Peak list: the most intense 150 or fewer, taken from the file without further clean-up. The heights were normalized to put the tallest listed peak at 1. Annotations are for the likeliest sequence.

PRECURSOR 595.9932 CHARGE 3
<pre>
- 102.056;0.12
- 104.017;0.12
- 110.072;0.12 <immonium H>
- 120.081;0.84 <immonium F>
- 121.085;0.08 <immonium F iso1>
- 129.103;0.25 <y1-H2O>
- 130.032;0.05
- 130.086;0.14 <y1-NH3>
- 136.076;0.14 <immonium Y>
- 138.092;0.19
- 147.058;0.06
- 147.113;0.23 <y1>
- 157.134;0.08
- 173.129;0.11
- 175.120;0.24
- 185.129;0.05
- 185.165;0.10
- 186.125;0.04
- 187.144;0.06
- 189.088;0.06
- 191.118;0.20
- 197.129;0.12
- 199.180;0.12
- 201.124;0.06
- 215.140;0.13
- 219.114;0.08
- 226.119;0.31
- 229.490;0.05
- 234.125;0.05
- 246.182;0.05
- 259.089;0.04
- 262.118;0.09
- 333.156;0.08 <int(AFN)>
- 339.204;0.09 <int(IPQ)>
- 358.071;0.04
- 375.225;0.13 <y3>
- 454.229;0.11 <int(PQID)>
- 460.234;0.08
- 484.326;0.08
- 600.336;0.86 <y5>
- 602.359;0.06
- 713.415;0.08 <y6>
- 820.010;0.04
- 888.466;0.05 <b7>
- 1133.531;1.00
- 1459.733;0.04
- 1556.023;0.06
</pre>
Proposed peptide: KHYQIAFNAIPQIDK, fairly high
Molecular formula: C83H128N22O22; Monoisotopic mass: 1784.9574 Da; Precursor error: +0.2 ppm; Matched intensity: 45%; Bonds covered: 5 of 14; Organism: Bacillus subtilis; Observed mass: 1784.958 Da; Residues whose order the peaks leave open: K1-F7, N8-A9, P11-Q12, I13-D14

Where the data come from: Sample organism: Bacillus subtilis subsp. subtilis str. 168. Conditions of this sample: strain: 168. Digestion protease: trypsin. Acquisition instrument: Q Exactive.